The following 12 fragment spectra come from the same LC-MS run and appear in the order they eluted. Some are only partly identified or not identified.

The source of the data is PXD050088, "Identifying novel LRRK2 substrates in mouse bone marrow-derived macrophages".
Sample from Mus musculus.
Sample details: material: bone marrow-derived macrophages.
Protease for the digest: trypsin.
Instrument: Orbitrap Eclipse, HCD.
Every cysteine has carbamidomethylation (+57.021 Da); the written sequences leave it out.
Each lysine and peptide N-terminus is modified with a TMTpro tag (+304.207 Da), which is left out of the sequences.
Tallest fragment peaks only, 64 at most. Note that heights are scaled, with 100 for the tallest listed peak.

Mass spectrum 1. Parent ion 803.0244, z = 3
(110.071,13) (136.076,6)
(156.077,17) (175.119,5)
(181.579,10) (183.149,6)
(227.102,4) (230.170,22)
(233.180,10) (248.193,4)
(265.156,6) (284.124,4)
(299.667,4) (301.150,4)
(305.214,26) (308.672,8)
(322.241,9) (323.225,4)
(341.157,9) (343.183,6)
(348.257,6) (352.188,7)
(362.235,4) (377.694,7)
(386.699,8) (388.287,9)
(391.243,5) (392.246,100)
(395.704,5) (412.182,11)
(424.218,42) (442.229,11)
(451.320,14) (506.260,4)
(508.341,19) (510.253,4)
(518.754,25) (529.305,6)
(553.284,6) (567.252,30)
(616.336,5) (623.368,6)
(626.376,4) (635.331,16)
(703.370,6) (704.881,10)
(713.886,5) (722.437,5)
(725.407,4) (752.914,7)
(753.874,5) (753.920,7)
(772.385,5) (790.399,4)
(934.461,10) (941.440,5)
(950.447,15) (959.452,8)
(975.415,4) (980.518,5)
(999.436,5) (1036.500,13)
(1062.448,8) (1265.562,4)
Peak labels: 156.077 [y1+]; 341.157 [y3+]; 567.252 [y5+]; 975.415 [y9+]; 1062.448 [y10+]; 392.246 [b1+]; 529.305 [b2+]; 265.156 [b2++]; 616.336 [b3+]; 308.672 [b3++]; 703.370 [b4+]; 352.188 [b4++]; 790.399 [b5+]; 395.704 [b5++]; 299.667 [b3-H2O++]; 343.183 [b4-H2O++]; 772.385 [b5-H2O+]; 386.699 [b5-H2O++]; 1036.500 [b7-H3PO4+]; 518.754 [b7-H3PO4++]; 227.102 [internal PE]; 284.124 [internal PEG]; 412.182 [internal PEGQ]; 442.229 [internal PLSGS]; 110.071 [immonium H]; 136.076 [immonium Y]; 305.214 [tag ion]
Likeliest peptide: SHSSSYT(ph)PLSGSTYPEGQH with an M+1 precursor, probability 95%
Modifications: phosphorylation on T7; Monoisotopic mass: 2405.0497 Da; Order not fixed by the main ion series: Y6-L9, G11-Y14, P15-E16, G17-Q18

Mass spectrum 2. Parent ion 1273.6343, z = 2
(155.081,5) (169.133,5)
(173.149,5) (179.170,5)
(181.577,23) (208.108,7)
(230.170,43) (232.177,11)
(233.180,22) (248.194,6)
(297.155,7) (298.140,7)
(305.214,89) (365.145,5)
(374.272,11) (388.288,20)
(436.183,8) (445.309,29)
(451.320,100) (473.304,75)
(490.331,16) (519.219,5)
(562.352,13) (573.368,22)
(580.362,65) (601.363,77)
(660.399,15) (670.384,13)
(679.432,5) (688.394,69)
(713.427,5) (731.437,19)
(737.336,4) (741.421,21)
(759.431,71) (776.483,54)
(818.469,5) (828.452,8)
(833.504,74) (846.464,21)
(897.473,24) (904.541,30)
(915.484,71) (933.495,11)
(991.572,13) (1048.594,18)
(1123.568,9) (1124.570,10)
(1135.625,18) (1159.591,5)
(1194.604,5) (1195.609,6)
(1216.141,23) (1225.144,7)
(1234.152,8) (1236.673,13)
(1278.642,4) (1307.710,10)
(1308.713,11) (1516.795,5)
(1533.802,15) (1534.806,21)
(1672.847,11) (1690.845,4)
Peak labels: 451.320 [y1+]; 580.362 [y2+]; 679.432 [y3+]; 776.483 [y4+]; 833.504 [y5+]; 904.541 [y6+]; 991.572 [y7+]; 1048.594 [y8+]; 1135.625 [y9+]; 1236.673 [y10+]; 1307.710 [y11+]; 1533.802 [y13+]; 473.304 [b2+]; 601.363 [b3+]; 688.394 [b4+]; 759.431 [b5+]; 846.464 [b6+]; 562.352 [y2-H2O+]; 670.384 [b4-H2O+]; 741.421 [b5-H2O+]; 828.452 [b6-H2O+]; 915.484 [b7-H3PO4+]; 374.272 [a1+]; 445.309 [a2+]; 573.368 [a3+]; 660.399 [a4+]; 731.437 [a5+]; 818.469 [a6+]; 155.081 [internal GP]; 298.140 [internal PEA]; 305.214 [tag ion]; 1308.713 [y11+ M+1]; 1534.806 [y13+ M+1]
Likeliest peptide: PAQSASS(ph)PEATSGSAGPVEK, probability 98%
Modifications: phosphorylation on S7; Monoisotopic mass: 2545.2558 Da; Order not fixed by the main ion series: P1-A2, P8-E9

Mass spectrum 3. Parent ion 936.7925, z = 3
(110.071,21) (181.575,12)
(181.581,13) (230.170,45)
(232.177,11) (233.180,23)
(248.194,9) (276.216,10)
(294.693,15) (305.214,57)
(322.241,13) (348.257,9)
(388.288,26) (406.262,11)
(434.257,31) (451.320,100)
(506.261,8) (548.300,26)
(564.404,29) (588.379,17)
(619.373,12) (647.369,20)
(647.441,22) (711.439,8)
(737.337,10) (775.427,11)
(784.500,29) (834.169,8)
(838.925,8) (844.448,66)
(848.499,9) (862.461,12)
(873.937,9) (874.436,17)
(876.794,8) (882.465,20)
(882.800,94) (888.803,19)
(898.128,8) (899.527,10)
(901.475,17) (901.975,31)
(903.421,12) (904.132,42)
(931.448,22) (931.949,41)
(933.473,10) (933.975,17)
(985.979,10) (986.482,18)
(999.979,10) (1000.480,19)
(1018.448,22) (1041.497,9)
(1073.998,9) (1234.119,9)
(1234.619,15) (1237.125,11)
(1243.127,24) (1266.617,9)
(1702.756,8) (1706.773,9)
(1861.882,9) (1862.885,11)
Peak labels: 451.320 [y1+]; 564.404 [y2+]; 711.439 [y3+]; 848.499 [y4+]; 933.473 [y12++]; 434.257 [b1+]; 548.300 [b2+]; 647.369 [b3+]; 775.427 [b4+]; 647.441 [y3-CH4SO+]; 784.500 [y4-CH4SO+]; 899.527 [y5-CH4SO+]; 901.475 [y12-CH4SO++]; 844.448 [b5-H3PO4+]; 873.937 [b12-H3PO4++]; 1861.882 [b13-H3PO4+]; 931.448 [b13-H3PO4++]; 999.979 [b14-H3PO4++]; 406.262 [a1+]; 619.373 [a3+]; 110.071 [immonium H]; 305.214 [tag ion]; 874.436 [b12-H3PO4++ M+1]; 901.975 [y12-CH4SO++ M+1]; 931.949 [b13-H3PO4++ M+1]; 933.975 [y12++ M+1]; 1000.480 [b14-H3PO4++ M+1]; 1862.885 [b13-H3PO4+ M+1]
Likeliest peptide: ENVQS(ph)PRYLEEDDHM(ox)IK with an M+1 precursor, probability 99%
Modifications: phosphorylation on S5 and oxidation on M15; Monoisotopic mass: 2806.3494 Da; Order not fixed by the main ion series: P6-D13

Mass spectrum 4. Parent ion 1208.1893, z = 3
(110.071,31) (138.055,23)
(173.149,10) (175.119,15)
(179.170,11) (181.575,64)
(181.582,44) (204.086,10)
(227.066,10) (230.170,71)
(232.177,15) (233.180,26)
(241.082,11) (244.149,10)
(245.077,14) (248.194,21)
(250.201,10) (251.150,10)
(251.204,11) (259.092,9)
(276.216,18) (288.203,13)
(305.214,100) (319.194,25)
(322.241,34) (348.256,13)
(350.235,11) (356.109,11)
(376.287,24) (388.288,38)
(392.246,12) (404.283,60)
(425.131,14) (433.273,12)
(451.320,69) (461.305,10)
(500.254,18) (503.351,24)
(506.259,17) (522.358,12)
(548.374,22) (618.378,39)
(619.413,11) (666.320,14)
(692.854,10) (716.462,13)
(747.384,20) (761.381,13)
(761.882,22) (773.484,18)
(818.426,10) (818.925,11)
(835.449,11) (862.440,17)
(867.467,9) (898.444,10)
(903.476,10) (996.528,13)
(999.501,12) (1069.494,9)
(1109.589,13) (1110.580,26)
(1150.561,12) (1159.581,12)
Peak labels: 666.320 [b4+]; 862.440 [b6+]; 999.501 [b7+]; 500.254 [b7++]; 692.854 [b11++]; 761.381 [b12++]; 110.071 [immonium H]; 305.214 [tag ion]; 761.882 [b12++ M+1]
Likeliest peptide: CGSGPVHISGQHLVAVEEDAES(ph)EDEDEEDV, probability 60%

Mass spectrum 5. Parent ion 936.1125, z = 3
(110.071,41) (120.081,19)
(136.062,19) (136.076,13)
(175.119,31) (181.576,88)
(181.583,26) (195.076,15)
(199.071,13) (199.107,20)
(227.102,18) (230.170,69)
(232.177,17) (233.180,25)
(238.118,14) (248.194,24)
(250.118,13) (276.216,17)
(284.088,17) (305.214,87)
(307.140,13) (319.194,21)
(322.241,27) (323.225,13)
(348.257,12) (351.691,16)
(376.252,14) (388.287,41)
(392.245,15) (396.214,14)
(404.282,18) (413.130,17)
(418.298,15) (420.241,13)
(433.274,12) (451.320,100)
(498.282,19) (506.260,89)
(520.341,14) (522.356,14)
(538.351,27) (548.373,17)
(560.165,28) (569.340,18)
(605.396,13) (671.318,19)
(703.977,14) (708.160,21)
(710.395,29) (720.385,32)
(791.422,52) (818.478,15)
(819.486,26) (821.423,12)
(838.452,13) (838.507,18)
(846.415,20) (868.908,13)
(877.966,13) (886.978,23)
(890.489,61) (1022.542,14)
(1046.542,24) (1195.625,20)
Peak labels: 175.119 [y1+]; 710.395 [y6+]; 376.252 [b1+]; 720.385 [b4+]; 791.422 [b5+]; 890.489 [b6+]; 1022.542 [y10-H3PO4+]; 1046.542 [b8-H3PO4+]; 348.257 [a1+]; 110.071 [immonium H]; 305.214 [tag ion]
Likeliest peptide: ADTQAVSS(ph)PASLATGSVS(ph)PSTHLR with an M+2 precursor, probability 40% / ADTQAVSS(ph)PASLATGS(ph)VSPSTHLR with an M+2 precursor, probability 10% / ADTQAVS(ph)SPASLATGSVS(ph)PSTHLR with an M+2 precursor, probability 10%

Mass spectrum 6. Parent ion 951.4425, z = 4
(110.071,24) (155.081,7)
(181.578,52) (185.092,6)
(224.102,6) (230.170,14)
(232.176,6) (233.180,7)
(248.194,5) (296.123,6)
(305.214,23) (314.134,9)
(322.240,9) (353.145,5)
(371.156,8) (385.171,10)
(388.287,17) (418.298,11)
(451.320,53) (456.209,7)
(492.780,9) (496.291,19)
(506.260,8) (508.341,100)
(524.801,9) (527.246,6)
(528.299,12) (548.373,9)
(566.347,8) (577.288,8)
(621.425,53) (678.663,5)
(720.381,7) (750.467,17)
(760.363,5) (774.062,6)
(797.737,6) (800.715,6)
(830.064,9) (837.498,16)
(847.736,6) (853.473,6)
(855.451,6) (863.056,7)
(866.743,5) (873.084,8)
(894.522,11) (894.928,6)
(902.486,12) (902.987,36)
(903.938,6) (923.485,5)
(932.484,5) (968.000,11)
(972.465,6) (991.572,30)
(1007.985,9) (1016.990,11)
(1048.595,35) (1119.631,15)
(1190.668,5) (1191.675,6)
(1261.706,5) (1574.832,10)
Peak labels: 451.320 [y1+]; 508.341 [y2+]; 621.425 [y3+]; 750.467 [y4+]; 837.498 [y5+]; 894.522 [y6+]; 991.572 [y7+]; 496.291 [y7++]; 1048.595 [y8+]; 524.801 [y8++]; 1119.631 [y9+]; 1190.668 [y10+]; 1261.706 [y11+]; 1574.832 [y14+]; 418.298 [b1+]; 1016.990 [y18-H2O++]; 577.288 [b8-H3PO4++]; 155.081 [internal GP]; 185.092 [internal PS]; 296.123 [internal PSE-H2O]; 314.134 [internal PSE]; 371.156 [internal PGSE]; 385.171 [internal APSE]; 456.209 [internal PSEAA]; 527.246 [internal PSEAAA]; 110.071 [immonium H]; 305.214 [tag ion]; 1191.675 [y10+ M+1]
Likeliest peptide: LGS(ph)RSQS(ph)ASSIDVS(ph)THAPSEAAAGPGSELGK, probability 5% / LGSRS(ph)QS(ph)ASSIDVS(ph)THAPSEAAAGPGSELGK, probability 5% / LGS(ph)RS(ph)QSASSIDVS(ph)THAPSEAAAGPGSELGK, probability 5% / LGS(ph)RSQS(ph)ASS(ph)IDVSTHAPSEAAAGPGSELGK, probability 5%

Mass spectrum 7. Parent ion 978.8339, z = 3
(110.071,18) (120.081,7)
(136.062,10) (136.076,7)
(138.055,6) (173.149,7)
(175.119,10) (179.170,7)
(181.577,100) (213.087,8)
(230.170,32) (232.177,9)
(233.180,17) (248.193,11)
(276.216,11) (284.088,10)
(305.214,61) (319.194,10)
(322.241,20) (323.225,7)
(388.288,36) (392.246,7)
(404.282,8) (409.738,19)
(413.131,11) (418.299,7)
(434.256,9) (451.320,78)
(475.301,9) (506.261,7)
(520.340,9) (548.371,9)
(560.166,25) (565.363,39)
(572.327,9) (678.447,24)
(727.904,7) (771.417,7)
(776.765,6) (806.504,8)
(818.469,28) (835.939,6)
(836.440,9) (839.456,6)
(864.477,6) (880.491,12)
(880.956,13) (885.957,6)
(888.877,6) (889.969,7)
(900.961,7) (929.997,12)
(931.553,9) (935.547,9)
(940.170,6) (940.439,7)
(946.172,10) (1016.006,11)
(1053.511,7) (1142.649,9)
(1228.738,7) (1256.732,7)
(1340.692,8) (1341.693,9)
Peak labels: 451.320 [y1+]; 565.363 [y2+]; 678.447 [y3+]; 806.504 [y4+]; 935.547 [y5+]; 418.299 [b1+]; 818.469 [b4+]; 409.738 [b4++]; 931.553 [b5+]; 1142.649 [b7+]; 771.417 [b11-NH3++]; 835.939 [b12-NH3++]; 305.214 [tag ion]; 836.440 [b12-NH3++ M+1]
Likeliest peptide: IREDLPNLESSEET(ph)EQINK with an M+2 precursor, probability 45% / IREDLPNLES(ph)SEETEQINK with an M+2 precursor, probability 25% / IREDLPNLESS(ph)EETEQINK with an M+2 precursor, probability 25%

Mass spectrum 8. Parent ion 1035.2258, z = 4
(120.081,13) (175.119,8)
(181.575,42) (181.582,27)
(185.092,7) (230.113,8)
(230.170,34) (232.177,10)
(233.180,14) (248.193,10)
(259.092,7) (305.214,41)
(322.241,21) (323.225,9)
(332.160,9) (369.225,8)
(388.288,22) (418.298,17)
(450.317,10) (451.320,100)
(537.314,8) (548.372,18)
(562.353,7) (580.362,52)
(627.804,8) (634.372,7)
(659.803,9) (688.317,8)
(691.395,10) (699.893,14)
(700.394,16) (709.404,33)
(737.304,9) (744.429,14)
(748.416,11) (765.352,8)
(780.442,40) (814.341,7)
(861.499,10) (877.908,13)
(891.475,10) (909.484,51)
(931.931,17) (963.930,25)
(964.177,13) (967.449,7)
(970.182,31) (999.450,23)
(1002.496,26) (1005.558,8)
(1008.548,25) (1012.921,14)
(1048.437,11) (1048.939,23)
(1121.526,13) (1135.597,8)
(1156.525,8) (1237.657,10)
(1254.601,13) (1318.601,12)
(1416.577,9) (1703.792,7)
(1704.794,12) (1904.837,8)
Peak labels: 451.320 [y1+]; 580.362 [y2+]; 709.404 [y3+]; 780.442 [y4+]; 909.484 [y5+]; 1008.548 [y6+]; 1237.657 [y8+]; 744.429 [b4+]; 1416.577 [b10+]; 737.304 [b11++]; 814.341 [b13++]; 1012.921 [b17++]; 1048.437 [b18++]; 562.353 [y2-H2O+]; 691.395 [y3-H2O+]; 891.475 [y5-H2O+]; 1318.601 [b10-H3PO4+]; 659.803 [b10-H3PO4++]; 688.317 [b11-H3PO4++]; 765.352 [b13-H3PO4++]; 877.908 [b15-H3PO4++]; 963.930 [b17-H3PO4++]; 999.450 [b18-H3PO4++]; 185.092 [internal PS]; 230.113 [internal TQ]; 259.092 [internal EE]; 332.160 [internal PSF]; 120.081 [immonium F]; 305.214 [tag ion]; 1048.939 [b18++ M+1]
Likeliest peptide: RGPEGEGS(ph)M(ox)DGPGPQGDAPSFLSDSATQVEAEEK with an M+1 precursor, probability 90%
Modifications: phosphorylation on S8 and oxidation on M9; Monoisotopic mass: 4135.8815 Da; Order not fixed by the main ion series: R1-E4, G5-D10, P12-G13, P14-D17, P19-A26, T27-Q28

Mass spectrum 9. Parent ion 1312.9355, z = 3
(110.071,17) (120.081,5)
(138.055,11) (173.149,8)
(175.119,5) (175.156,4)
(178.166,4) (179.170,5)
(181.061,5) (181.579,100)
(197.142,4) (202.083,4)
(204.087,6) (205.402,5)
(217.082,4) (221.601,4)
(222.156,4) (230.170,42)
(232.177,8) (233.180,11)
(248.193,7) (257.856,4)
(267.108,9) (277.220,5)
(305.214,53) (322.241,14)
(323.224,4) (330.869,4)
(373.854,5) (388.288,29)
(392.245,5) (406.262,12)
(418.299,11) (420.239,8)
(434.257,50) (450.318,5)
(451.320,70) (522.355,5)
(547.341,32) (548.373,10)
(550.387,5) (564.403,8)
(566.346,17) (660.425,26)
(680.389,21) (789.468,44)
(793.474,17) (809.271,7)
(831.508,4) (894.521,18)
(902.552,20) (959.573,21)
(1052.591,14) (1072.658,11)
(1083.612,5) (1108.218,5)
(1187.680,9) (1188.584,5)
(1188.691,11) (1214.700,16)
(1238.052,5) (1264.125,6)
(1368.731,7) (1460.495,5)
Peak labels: 451.320 [y1+]; 566.346 [y2+]; 680.389 [y3+]; 793.474 [y4+]; 894.521 [y5+]; 1052.591 [y7+]; 1368.731 [y10+]; 434.257 [b1+]; 547.341 [b2+]; 660.425 [b3+]; 789.468 [b4+]; 902.552 [b5+]; 959.573 [b6+]; 1072.658 [b7+]; 1187.680 [b8+]; 406.262 [a1+]; 217.082 [internal DT]; 267.108 [internal EH]; 110.071 [immonium H]; 305.214 [tag ion]; 1188.691 [b8+ M+1]
Likeliest peptide: ELLELGIDNEDS(ph)EHENDDDTSQSATLNDK with an M+2 precursor, probability 85% / ELLELGIDNEDSEHENDDDTS(ph)QSATLNDK with an M+2 precursor, probability 5%
Modifications: phosphorylation on S12; Monoisotopic mass: 3933.7774 Da; Order not fixed by the main ion series: N9-D19, T20-Q22, S23-A24

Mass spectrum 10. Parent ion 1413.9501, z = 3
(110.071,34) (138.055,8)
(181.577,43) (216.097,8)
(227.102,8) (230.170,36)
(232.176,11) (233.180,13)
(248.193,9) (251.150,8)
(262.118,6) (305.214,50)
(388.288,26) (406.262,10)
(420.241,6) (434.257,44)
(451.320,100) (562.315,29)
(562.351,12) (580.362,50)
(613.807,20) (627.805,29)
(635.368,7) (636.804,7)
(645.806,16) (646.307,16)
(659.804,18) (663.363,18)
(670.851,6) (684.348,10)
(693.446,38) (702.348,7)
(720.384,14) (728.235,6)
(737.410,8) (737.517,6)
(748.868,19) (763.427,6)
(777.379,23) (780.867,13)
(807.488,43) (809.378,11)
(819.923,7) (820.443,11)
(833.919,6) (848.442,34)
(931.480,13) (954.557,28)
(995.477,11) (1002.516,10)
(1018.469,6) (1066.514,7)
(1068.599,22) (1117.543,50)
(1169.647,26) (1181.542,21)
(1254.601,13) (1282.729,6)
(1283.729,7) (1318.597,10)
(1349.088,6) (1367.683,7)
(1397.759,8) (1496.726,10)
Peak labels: 451.320 [y1+]; 580.362 [y2+]; 693.446 [y3+]; 807.488 [y4+]; 954.557 [y5+]; 1068.599 [y6+]; 1169.647 [y7+]; 1282.729 [y8+]; 1397.759 [y9+]; 434.257 [b1+]; 562.315 [b2+]; 663.363 [b3+]; 720.384 [b4+]; 848.442 [b5+]; 995.477 [b6+]; 1066.514 [b7+]; 1181.542 [b8+]; 1318.597 [b9+]; 659.804 [b9++]; 780.867 [b11++]; 809.378 [b12++]; 562.351 [y2-H2O+]; 931.480 [b6-CH4SO+]; 1002.516 [b7-CH4SO+]; 1117.543 [b8-CH4SO+]; 1254.601 [b9-CH4SO+]; 1367.683 [b10-CH4SO+]; 1496.726 [b11-CH4SO+]; 406.262 [a1+]; 635.368 [a3+]; 820.443 [a5+]; 216.097 [internal TN]; 251.150 [internal HL]; 262.118 [internal NF]; 110.071 [immonium H]; 305.214 [tag ion]; 1283.729 [y8+ M+1]
Likeliest peptide: EQTGQM(ox)ADHLEGLS(ph)S(ph)DDEETSTDITNFNLEK with an M+1 precursor, probability 20% / EQTGQM(ox)ADHLEGLSS(ph)DDEETS(ph)TDITNFNLEK with an M+1 precursor, probability 15% / EQTGQM(ox)ADHLEGLS(ph)SDDEETS(ph)TDITNFNLEK with an M+1 precursor, probability 10% / EQTGQM(ox)ADHLEGLSS(ph)DDEET(ph)STDITNFNLEK with an M+1 precursor, probability 10%

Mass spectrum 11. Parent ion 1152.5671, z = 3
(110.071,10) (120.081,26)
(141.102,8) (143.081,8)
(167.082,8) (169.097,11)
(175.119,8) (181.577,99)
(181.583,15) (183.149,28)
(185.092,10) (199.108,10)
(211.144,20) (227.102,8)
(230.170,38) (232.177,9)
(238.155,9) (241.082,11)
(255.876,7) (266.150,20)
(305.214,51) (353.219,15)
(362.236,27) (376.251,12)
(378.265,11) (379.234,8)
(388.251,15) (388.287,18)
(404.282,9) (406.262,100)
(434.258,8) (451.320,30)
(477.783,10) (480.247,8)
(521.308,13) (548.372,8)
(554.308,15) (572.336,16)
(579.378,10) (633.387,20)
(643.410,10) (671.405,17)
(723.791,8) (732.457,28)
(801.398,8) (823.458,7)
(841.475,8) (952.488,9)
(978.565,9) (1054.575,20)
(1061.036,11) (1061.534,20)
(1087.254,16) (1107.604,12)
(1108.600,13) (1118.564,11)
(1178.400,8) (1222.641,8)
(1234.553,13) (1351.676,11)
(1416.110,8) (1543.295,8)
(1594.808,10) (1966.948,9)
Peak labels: 451.320 [y1+]; 579.378 [y2+]; 978.565 [y6+]; 1107.604 [y7+]; 554.308 [y7++]; 1222.641 [y8+]; 1351.676 [y9+]; 1061.036 [y16++]; 406.262 [b1+]; 572.336 [b3-H3PO4+]; 671.405 [b4-H3PO4+]; 378.265 [a1+]; 305.214 [tag ion]; 1061.534 [y16++ M+1]; 1108.600 [y7+ M+1]
Likeliest peptide: TPS(ph)VTS(ph)LALPTTVEELEDEGARDQK with an M+1 precursor, probability 50% / TPS(ph)VT(ph)SLALPTTVEELEDEGARDQK with an M+1 precursor, probability 25%

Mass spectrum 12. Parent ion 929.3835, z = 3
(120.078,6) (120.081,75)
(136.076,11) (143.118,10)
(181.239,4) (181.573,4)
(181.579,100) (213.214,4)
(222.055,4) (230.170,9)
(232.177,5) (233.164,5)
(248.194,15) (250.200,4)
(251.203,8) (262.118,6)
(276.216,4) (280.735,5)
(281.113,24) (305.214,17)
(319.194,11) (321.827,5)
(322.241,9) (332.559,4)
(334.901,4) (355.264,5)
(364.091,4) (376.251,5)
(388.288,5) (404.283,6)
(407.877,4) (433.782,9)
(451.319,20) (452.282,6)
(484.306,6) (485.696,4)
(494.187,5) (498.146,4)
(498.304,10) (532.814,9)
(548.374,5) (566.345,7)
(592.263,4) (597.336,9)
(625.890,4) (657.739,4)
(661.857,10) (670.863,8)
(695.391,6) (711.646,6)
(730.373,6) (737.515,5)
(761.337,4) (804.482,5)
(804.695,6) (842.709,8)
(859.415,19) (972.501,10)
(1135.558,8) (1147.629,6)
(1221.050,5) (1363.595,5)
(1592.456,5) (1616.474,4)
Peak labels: 451.319 [y1+]; 566.345 [y2+]; 695.391 [y3+]; 452.282 [b1+]; 730.373 [b3+]; 859.415 [b4+]; 972.501 [b5+]; 1135.558 [b6+]; 597.336 [b2-H2O+]; 120.081 [immonium F]; 136.076 [immonium Y]; 305.214 [tag ion]
Likeliest peptide: FYDEIYFDS(ph)DS(ph)EDEDK with an M+1 precursor, probability 80%